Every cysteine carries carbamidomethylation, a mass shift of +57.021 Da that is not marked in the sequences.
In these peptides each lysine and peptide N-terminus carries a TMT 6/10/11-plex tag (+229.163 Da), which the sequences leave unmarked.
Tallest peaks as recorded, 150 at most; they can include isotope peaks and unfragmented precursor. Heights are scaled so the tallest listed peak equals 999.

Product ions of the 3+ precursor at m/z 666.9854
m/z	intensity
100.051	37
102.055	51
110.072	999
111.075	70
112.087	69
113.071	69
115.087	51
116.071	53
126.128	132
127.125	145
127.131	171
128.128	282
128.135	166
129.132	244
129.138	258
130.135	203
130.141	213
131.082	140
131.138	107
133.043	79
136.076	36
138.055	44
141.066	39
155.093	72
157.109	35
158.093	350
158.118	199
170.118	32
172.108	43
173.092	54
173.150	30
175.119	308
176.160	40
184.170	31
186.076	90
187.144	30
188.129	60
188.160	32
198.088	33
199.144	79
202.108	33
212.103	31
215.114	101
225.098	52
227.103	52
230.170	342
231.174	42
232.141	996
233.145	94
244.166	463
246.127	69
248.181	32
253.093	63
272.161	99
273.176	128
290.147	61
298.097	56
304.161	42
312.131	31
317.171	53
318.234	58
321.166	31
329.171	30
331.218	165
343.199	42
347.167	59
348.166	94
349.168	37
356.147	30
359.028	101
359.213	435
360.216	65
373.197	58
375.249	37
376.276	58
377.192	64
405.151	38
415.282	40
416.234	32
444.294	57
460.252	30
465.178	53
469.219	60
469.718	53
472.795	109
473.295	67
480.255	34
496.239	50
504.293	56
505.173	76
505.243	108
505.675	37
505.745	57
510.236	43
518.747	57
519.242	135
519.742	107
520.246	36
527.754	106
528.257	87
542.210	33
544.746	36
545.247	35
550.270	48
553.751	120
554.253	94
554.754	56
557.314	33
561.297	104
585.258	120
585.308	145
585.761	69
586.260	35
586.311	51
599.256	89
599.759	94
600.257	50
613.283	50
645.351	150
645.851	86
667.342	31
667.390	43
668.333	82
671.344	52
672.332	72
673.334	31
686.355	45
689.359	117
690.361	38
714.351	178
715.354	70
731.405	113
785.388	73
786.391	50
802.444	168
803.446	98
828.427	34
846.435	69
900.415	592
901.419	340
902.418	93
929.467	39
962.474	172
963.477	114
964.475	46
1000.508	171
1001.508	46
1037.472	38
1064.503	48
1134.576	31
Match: EPEEADHCIQTLDGR - secure, 99%
Elemental formula: C79[13C]4H132N23[15N]O31S
Calculated monoisotopic mass: 1997.9316 Da
Matched intensity: 64%
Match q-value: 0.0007
Organism: Mus musculus
Residues the ladder does not order: P2-E3
Peak annotations: Imm-H 110.072; y2 232.141; b6 900.415; b1 359.213; y1-NH3 158.093; whole tag 230.170; b6 iso1 901.419; y1 175.119; reporter ion 128.128; reporter ion 129.138; reporter ion 129.132; reporter ion 130.141; reporter ion 130.135; b4 714.351; y8 962.474; reporter ion 127.131; y7 802.444; reporter ion 128.135; a1 331.218; reporter ion 127.125; b3 585.308; b7^2 519.242; reporter ion 126.128; y6 689.359; y8 iso1 963.477; reporter ion 131.138; b7^2 iso1 519.742; y5 561.297; y2-NH3 215.114; y7 iso1 803.446; b8^2 iso1 599.759; y2 iso1 233.145; b6 iso2 902.418; b8^2 599.256; Imm-C(cam) 133.043; b5 785.388; y6-NH3 672.332; b4 iso1 715.354; Imm-H iso1 111.075; Imm-R-NH3 112.087; b1 iso1 360.216; internal DH 253.093; y3 347.167; internal HC 298.097; internal DH-CO 225.098; internal PE 227.103; y6-H2O 671.344; b3 iso1 586.311; Imm-E 102.055; b5 iso1 786.391; b8^2 iso2 600.257; y9^2 550.270; y8 iso2 964.475; a4 686.355; b7-H2O^2 510.236; internal IQT 343.199; whole tag iso1 231.174; y6 iso1 690.361; b7 1037.472; b7^2 iso2 520.246; y1-H2O 157.109; a3 557.314; internal PEEAD 542.210; y6-NH3 iso1 673.334; y4 460.252; internal PEE 356.147

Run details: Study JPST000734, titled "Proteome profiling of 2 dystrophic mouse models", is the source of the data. Source species: Mus musculus. The sample: strain: C57BL/6 background; material: tibialis anterior muscle; health: mixed: healthy and Duchenne muscular dystrophy models; multiplexed genotypes: wild type, mdx, mdx52 (3 mice each); fraction: IEF fraction 21. The proteins underwent trypsin digestion. Instrument: Q Exactive, HCD.